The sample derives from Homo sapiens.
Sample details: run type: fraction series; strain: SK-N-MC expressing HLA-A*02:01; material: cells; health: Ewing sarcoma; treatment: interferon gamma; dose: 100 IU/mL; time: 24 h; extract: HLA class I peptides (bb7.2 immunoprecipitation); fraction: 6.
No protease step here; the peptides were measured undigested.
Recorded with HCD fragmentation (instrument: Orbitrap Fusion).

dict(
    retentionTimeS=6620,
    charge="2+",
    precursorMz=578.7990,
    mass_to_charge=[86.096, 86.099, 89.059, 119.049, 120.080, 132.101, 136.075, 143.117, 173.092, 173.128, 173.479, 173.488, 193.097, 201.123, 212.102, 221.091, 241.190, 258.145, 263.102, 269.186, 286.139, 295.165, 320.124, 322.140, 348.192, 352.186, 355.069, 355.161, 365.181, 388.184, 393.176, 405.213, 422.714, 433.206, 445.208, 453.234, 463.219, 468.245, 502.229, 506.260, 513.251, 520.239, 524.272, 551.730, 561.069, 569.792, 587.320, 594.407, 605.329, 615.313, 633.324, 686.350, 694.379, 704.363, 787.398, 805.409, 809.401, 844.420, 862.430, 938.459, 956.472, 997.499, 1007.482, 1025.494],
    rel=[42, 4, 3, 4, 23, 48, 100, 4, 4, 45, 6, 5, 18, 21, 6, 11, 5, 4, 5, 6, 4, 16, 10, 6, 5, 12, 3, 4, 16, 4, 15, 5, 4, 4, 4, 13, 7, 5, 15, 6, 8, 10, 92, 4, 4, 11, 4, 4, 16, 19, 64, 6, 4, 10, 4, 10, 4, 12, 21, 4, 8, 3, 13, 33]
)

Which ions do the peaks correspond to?
y1 +L = 132.101; y2 +Y = 295.165; y3 +G = 352.186; y4 +T = 453.234; y5 +A = 524.272; y7 +GI = 694.379; y8 +D = 809.401; y9 +F = 956.472; b2 +SL = 201.123; b3 +F = 348.192; b4 +D = 463.219; b5 +G = 520.239; b6 +I = 633.324; b7 +A = 704.363; b8 +T = 805.409; b9 +G = 862.430; b10 +Y = 1025.494; y5-H2O = 506.260; y9-H2O = 938.459; b4-H2O = 445.208; b5-H2O = 502.229; b6-H2O = 615.313; b7-H2O = 686.350; b8-H2O = 787.398; b9-H2O = 844.420; b10-H2O = 1007.482; a2 = 173.128; a6 = 605.329; a10 = 997.499; parent-H2O 2+ = 569.792; int AT = 173.092; int GY-CO = 193.097; int GY = 221.091; int FD = 263.102; int DGI = 286.139; int FDG = 320.124; int TGY = 322.140; int ATGY = 393.176; int LFDG = 433.206; imm. L/I = 86.096; imm. F = 120.080; imm. Y = 136.075

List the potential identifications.
SLFDGIATGYL, near certain, 99%

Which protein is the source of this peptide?
DNA (cytosine-5)-methyltransferase 3B (DNMT3B, Q9UBC3), residues 579 to 589.

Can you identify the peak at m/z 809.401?
m/z 809.401: y8, the last 8 residues (DGIATGYL), charge 1+.

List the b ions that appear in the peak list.
b2, b3, b4, b5, b6, b7, b8, b9 and b10.

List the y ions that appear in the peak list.
y1, y2, y3, y4, y5, y7, y8 and y9.